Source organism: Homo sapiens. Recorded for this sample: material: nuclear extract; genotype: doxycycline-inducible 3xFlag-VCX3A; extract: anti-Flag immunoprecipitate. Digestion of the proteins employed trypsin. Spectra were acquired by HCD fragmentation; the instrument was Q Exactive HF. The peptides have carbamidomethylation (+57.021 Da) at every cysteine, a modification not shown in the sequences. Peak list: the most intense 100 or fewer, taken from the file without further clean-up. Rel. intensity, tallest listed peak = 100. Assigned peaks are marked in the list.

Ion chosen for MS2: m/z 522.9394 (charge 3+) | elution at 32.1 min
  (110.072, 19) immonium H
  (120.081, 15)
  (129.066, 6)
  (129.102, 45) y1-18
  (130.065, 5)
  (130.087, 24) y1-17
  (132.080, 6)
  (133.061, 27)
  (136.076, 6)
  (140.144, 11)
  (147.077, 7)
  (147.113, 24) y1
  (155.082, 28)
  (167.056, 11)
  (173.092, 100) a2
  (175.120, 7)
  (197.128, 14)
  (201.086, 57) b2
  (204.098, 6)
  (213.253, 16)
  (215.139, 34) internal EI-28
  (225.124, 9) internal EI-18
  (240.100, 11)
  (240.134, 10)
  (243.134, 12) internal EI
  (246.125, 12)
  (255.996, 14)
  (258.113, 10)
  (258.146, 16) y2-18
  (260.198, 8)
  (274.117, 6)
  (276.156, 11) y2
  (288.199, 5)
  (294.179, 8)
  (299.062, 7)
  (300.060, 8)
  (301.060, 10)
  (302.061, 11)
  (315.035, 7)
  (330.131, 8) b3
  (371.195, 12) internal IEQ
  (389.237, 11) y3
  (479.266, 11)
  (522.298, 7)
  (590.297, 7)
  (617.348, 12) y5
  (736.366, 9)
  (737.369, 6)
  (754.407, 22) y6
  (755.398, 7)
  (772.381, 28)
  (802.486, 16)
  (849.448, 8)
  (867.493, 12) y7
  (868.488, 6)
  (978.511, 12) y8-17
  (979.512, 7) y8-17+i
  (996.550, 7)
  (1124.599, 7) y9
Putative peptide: AEEIEQLHEVIEK
Estimated confidence: firm, 99%
Formula: C68H111N17O25; Mass error: +1.7 ppm; Intensity explained: 53%; Backbone bonds with an ion: 9 of 12; From protein: Pericentrin (PCNT, O95613); Position in protein: 1736-1748; Residues the ladder does not order: A1-E2, E5-Q6, E9-V10